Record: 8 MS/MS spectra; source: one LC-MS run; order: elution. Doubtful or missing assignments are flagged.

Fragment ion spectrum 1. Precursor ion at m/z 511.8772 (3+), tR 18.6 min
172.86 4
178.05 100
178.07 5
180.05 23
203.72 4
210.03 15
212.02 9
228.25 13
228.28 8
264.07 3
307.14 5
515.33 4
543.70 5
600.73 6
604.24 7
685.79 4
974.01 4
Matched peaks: y2 +C(cam)K = 307.14; y4 +C(cam)H = 604.24; y8 2+ = 543.70; y9 2+ +N = 600.73; y11 2+ +GL = 685.79
What it could be:
- YGLNC(cam)ANHC(cam)HC(cam)K | 90%
PTMs: carbamidomethylation on C5, carbamidomethylation on C9 and carbamidomethylation on C11

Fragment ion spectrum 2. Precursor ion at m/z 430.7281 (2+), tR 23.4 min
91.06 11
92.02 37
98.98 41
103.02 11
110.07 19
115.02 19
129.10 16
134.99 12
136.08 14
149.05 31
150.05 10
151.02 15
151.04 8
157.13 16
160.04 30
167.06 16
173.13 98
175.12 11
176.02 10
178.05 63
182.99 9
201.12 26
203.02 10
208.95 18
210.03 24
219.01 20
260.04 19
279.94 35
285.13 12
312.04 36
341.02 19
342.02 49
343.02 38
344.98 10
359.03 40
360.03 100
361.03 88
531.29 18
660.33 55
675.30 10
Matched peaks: y1 +R = 175.12; y5 = 531.29; y6 +E = 660.33; b2 +TV = 201.12; a2 = 173.13
What it could be:
- TVEVAGER | 40%

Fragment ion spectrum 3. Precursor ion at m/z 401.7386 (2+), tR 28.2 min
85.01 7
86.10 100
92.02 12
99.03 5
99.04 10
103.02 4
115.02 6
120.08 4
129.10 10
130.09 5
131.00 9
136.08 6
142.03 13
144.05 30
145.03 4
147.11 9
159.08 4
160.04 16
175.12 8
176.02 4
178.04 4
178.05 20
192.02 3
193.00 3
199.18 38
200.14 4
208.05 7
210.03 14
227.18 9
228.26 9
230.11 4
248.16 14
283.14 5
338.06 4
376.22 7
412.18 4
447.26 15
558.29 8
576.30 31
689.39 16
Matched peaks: y1 +K = 147.11; y2 +T = 248.16; y4 +GA = 376.22; y5 +A = 447.26; y6 +E = 576.30; y7 +L = 689.39; b2 +LL = 227.18; y1-H2O = 129.10; y1-NH3 = 130.09; y6-H2O = 558.29; a2 = 199.18; internal-GAT = 230.11; imm. L/I = 86.10
What it could be:
- LLEAGATK | 95%
PTMs: none

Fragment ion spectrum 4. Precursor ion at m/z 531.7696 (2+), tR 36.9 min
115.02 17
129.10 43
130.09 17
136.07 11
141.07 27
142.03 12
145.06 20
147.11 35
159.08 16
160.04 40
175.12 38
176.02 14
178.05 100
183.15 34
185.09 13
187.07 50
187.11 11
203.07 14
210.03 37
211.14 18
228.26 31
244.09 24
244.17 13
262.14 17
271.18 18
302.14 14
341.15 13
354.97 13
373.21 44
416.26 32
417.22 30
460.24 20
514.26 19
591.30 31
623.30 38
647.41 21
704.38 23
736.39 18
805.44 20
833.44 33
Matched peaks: y1 +K = 147.11; y2 +D = 262.14; y5 +TVE = 591.30; y6 +L = 704.38; y7 +T = 805.44; b2 +AD = 187.07; y1-H2O = 129.10; y1-NH3 = 130.09; b4-H2O = 341.15; a2 = 159.08
What it could be:
- ADATLTVEDK | 95%
PTMs: none

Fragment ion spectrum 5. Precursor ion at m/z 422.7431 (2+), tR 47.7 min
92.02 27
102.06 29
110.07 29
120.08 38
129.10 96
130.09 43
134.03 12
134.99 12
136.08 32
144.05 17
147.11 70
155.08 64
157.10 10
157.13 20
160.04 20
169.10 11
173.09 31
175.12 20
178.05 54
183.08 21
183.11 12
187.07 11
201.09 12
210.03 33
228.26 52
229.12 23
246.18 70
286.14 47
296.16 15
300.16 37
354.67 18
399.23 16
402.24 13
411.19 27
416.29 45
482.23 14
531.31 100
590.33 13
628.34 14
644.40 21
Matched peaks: y1 +K = 147.11; y2 +V = 246.18; y4 +AV = 416.29; y5 +D = 531.31; y6 +L = 644.40; b2 +EA = 201.09; y1-H2O = 129.10; y1-NH3 = 130.09; b2-H2O = 183.08; b3-H2O = 296.16; b4-H2O = 411.19; b5-H2O = 482.23; a1 = 102.06; a2 = 173.09; internal-DAV = 286.14; internal-ALD = 300.16; internal-LDAV = 399.23
What it could be:
- EALDAVVK | 90%
PTMs: none

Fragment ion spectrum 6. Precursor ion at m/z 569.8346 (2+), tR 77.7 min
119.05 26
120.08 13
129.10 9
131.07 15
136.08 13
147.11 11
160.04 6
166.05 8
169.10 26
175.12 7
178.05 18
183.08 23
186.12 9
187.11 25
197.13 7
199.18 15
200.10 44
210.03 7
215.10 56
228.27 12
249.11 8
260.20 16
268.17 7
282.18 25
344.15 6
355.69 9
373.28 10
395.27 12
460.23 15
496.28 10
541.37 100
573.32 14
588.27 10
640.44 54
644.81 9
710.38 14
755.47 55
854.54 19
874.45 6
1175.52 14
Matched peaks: none
What it could be: unidentified

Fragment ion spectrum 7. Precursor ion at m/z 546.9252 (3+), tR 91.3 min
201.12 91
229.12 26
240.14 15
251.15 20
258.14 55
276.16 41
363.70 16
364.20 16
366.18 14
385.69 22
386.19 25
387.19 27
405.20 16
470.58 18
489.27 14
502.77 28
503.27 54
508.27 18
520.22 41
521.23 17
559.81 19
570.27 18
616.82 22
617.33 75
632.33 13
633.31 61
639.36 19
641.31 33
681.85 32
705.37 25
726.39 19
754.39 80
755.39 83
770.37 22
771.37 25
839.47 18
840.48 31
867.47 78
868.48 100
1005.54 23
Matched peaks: none
What it could be: unassigned

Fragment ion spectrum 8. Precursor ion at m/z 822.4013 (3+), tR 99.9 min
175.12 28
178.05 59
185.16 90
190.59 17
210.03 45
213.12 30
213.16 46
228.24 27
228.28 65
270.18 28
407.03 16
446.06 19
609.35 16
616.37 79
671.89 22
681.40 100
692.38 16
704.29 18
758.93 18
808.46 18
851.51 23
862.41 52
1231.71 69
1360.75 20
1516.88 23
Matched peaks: none
What it could be: unknown

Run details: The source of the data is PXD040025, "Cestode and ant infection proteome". This sample is of Temnothorax nylanderi origin. The proteins had been digested by trypsin. These are HCD spectra acquired on Q Exactive HF.